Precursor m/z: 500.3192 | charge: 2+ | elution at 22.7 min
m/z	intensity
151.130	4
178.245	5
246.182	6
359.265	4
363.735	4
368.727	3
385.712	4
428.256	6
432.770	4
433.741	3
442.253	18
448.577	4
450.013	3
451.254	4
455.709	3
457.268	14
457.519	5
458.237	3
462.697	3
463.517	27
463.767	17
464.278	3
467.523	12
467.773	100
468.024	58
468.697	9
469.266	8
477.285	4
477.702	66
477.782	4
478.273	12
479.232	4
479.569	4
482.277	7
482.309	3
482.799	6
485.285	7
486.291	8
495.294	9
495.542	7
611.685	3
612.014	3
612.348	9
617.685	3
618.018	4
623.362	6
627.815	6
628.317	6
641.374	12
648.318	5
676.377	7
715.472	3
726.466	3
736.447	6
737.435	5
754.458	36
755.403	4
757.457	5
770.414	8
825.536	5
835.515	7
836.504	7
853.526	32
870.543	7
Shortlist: {"QRVSGILVK": "99%"}
Theoretical neutral mass: 998.6237 Da
Precursor mass error: +0.2 ppm
Intensity explained: 20%
Bonds covered: 4 of 8
From protein: Cleavage and polyadenylation specificity factor subunit 3 (CPSF3, Q9UKF6)
Precursor neutral mass: 998.624 Da
Residues whose order the peaks leave open: Q1-R2, V3-I6
Assignments: 246.182: y(2); 359.265: y(3); 368.727: b(7)-H2O++; 623.362: b(6)-H2O; 641.374: b(6); 715.472: y(7); 726.466: a(7); 736.447: b(7)-H2O; 737.435: b(7)-NH3; 754.458: b(7); 825.536: a(8); 835.515: b(8)-H2O; 836.504: b(8)-NH3; 853.526: b(8)

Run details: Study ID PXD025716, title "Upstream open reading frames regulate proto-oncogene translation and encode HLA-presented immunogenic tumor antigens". The biological source of the sample is Homo sapiens. Sample conditions: material: CD34-enriched hematopoietic progenitor cells from mobilized blood; clinical group: benign (no hematological malignancy); extract: HLA class I peptides (W6/32 immunoaffinity); method: nano-LC-MS/MS, Orbitrap Fusion Lumos, CID, positive. The peptides went into the measurement without being digested by a protease. Fragmentation mode: CID.